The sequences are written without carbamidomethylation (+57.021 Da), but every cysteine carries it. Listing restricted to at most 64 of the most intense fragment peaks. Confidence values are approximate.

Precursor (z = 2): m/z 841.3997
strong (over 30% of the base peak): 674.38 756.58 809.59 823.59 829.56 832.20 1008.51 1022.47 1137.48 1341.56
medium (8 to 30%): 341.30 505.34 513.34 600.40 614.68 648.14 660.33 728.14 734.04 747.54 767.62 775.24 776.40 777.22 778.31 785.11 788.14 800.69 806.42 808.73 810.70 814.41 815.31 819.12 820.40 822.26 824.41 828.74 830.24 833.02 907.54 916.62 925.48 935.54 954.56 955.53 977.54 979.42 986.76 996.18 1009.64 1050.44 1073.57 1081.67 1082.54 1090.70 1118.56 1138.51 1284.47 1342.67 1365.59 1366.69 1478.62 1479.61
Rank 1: LGGLGFDDCM[Oxidation]SPVLGK
Probability correct: 99%
Mods: oxidation on M10
Share of listed intensity explained: 39%
Bonds covered: 11 of 15
Labelled peaks: 341.30 [b4], 513.34 [y5], 600.40 [y6], 660.33 [b7], 747.54 [y7 or y14-H2O++], 756.58 [y14++], 775.24 [b8], 776.40 [b8 isotope], 785.11 [y15++], 832.20 [precursor-H2O++], 907.54 [y8], 1022.47 [y9], 1082.54 [b10], 1137.48 [y10], 1138.51 [y10 isotope], 1284.47 [y11], 1341.56 [y12], 1342.67 [y12 isotope], 1365.59 [b13], 1366.69 [b13 isotope], 1478.62 [b14], 1479.61 [b14 isotope]

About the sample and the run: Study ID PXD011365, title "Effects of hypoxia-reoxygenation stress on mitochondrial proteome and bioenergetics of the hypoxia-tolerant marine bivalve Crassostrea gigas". Sampled organism(s): Magallana gigas. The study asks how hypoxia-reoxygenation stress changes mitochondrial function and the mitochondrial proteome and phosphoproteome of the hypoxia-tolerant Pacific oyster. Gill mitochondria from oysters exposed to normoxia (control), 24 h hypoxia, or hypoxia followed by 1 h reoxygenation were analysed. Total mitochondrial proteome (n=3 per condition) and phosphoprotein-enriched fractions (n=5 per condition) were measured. Sample conditions: material: gill mitochondria; extract: phosphoprotein-enriched mitochondrial proteins. The proteins had been digested by trypsin. Low-resolution MS/MS; allow 0.5 m/z on fragment masses.